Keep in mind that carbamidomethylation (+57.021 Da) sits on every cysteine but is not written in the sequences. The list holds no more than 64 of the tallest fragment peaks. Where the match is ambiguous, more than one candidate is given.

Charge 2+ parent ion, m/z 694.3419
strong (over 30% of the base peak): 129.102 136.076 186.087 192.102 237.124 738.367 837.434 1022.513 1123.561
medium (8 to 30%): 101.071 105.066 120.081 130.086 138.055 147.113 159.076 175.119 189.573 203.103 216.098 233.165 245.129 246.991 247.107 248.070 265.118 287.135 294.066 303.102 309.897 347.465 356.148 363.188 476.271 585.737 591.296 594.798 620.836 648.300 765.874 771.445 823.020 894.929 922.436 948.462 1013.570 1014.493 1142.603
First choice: YTTGQVFDLSEK
Conf.: 99%
Elemental formula: C62H94N14O22 | Mass error: +1.8 ppm | Explained intensity: 62% | Bonds covered: 8 of 11 | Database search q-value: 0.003 | Peptide ends: one end was not made by the enzyme | Order not shown by the fragments: Y1-T2, G4-Q5, S10-E11
Fragment ions: 147.11 -> y1, 363.19 -> y3, 476.27 -> y4, 591.30 -> y5, 738.37 -> y6, 837.43 -> y7, 1022.51 -> y9, 1123.56 -> y10, 265.12 -> b2, 129.10 -> y1-H2O, 130.09 -> y1-NH3, 948.46 -> y8-NH3, 247.11 -> b2-H2O, 237.12 -> a2, 159.08 -> internal TG, 186.09 -> internal GQ, 203.10 -> internal TT, 287.14 -> internal TGQ, 101.07 -> imm(Q), 120.08 -> imm(F), 136.08 -> imm(Y)

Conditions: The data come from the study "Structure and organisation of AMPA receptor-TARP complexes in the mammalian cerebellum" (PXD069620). Biological source: Sus scrofa domesticus. Synaptosomes were solubilised in digitonin or LMNG, with optional anti-GluA2 pre-depletion, then GluA4 complexes were purified by nanobody. Eluates were reduced, alkylated and trypsin-digested, then desalted on stage tips. Nano-LC C18 Q Exactive Plus DDA top15; MaxQuant LFQ/iBAQ. The digestion used trypsin. The measurements used Q Exactive Plus as the mass spectrometer and HCD for fragmentation.